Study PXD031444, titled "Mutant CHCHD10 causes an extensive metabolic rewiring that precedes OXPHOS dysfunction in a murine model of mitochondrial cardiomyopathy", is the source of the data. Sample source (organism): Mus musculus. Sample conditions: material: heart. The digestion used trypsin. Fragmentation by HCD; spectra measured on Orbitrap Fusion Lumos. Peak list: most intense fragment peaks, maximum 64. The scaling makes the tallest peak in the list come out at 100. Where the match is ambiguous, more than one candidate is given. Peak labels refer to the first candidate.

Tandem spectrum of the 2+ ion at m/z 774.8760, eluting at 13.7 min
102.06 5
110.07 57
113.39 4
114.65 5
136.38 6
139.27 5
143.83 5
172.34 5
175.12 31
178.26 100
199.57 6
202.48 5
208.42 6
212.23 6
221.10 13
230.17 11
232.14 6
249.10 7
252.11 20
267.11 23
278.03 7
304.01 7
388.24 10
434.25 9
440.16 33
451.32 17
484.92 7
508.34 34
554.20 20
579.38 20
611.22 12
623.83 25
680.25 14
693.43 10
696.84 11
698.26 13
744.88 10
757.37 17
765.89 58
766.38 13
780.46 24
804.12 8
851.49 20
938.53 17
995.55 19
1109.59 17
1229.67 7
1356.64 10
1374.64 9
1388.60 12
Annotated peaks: 102.06 imm(E); 110.07 imm(H); 249.10 internal EH-H2O; 252.11 internal HN; 267.11 internal EH; 440.16 b3; 451.32 y1; 508.34 y2; 554.20 b4; 579.38 y3; 611.22 b5; 623.83 y10++; 680.25 b6-H2O; 693.43 y4; 698.26 b6; 780.46 y5; 851.49 y6; 938.53 y7; 995.55 y8; 1109.59 y9
Proposed sequence: [+42.0106]-MEHNGSASNAGK[+304.2071] (confidence 0.99)
Monoisotopic mass: 1547.7323 Da
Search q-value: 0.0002
Neutral mass: 1547.737 Da